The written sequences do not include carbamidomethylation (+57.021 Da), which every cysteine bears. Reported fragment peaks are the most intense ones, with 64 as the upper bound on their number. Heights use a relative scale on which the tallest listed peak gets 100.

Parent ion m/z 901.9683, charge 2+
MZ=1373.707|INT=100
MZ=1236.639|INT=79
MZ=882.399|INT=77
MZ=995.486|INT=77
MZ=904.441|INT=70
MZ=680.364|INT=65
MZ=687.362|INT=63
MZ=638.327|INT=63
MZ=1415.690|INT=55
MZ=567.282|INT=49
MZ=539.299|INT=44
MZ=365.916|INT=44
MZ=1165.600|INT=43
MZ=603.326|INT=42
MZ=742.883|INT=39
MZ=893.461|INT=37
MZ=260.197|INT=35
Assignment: ISTQHAEDIKYEQLK (firm, 99%)
Elemental formula: C79H127N21O27
Calculated mass: 1801.9210 Da
Mass error: +0.6 ppm
Explained intensity: 84%
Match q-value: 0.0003
Precursor neutral mass: 1801.922 Da
Cleavage: one end was not made by the enzyme
Fragment ions: 260.197 [y2 +LK], 680.364 [y5 +YEQ], 1165.600 [y9], 1236.639 [y10 +A], 1373.707 [y11 +H], 687.362 [y11^2], 567.282 [b5], 638.327 [b6 +A], 882.399 [b8 +ED], 995.486 [b9 +I], 1415.690 [b12 +KYE], 742.883 [y12-NH3^2], 539.299 [a5], 893.461 [precursor-NH3^2]

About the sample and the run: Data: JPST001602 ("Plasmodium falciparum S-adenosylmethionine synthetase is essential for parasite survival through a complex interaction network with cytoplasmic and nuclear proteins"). Conditions of this sample: organism: Plasmodium falciparum; strain: NF54; extract: streptavidin pull-down of biotinylated proteins; method: nanoLC-MS/MS Orbitrap Exploris 480 DDA positive mode. Protease used: trypsin. Spectra were acquired by HCD fragmentation.